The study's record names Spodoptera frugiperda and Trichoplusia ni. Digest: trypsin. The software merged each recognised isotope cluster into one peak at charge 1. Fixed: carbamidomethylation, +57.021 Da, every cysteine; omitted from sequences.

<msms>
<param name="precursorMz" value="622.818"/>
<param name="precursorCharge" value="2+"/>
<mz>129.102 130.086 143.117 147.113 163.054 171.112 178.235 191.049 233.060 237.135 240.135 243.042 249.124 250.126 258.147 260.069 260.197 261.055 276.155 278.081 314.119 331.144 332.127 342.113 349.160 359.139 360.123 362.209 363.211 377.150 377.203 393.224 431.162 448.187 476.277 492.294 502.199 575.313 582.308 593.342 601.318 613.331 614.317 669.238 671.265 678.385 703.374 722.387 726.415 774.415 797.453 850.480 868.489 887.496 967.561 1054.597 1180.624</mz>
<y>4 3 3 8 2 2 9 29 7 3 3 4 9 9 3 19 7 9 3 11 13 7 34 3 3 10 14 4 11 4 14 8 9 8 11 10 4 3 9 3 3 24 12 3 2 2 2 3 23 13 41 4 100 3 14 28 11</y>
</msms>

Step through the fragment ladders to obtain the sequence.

Precursor at m/z 622.818 and 2+, hence neutral mass 1243.621 Da.

y ions, from the C-terminus, starting at water plus a proton (19.018):
y1 147.113: +128.095 = K
y2 276.155: +129.042 = E
y3 377.203: +101.048 = T
y4 476.277: +99.074 = V
y5 613.331: +137.054 = H
y6 726.415: +113.084 = L/I
y7 797.453: +71.038 = A
y8 868.489: +71.036 = A
y9 967.561: +99.072 = V
y10 1054.597: +87.036 = S
Difference between MH+ and the last y ion: 190.03 = M(+15.99) with the terminal +43.01

b ions read from the N-terminal end; the starting point is a proton (1.007):
b1 191.049: +190.042 = M(+15.99) with the terminal +43.01
b2 278.081: +87.032 = S
b3 377.150: +99.069 = V
b4 448.187: +71.037 = A

We match the spectrum to [Carbamyl]-M[Oxidation]SVAALHVTEK, calculated mass 1243.623 Da. Caveat: nothing in these steps tells L from I.

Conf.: 0.90
Assigned peaks: [(868.49, "y_8+"), (797.45, "y_7+"), (191.05, "b_1+"), (1054.60, "y_10+"), (613.33, "y_5+"), (726.42, "y_6+"), (260.07, "b_2-H2O+"), (967.56, "y_9+"), (377.20, "y_3+"), (278.08, "b_2+"), (476.28, "y_4+"), (359.14, "b_3-H2O+"), (393.22, "int(AALH)"), (448.19, "b_4+"), (147.11, "y_1+"), (850.48, "y_8-H2O+"), (129.10, "y_1-H2O+"), (377.15, "b_3+"), (276.16, "y_2+"), (258.15, "y_2-H2O+"), (143.12, "int(VA-CO)"), (130.09, "y_1-NH3+"), (237.14, "int(HV)"), (163.05, "a_1+"), (171.11, "int(VA)")]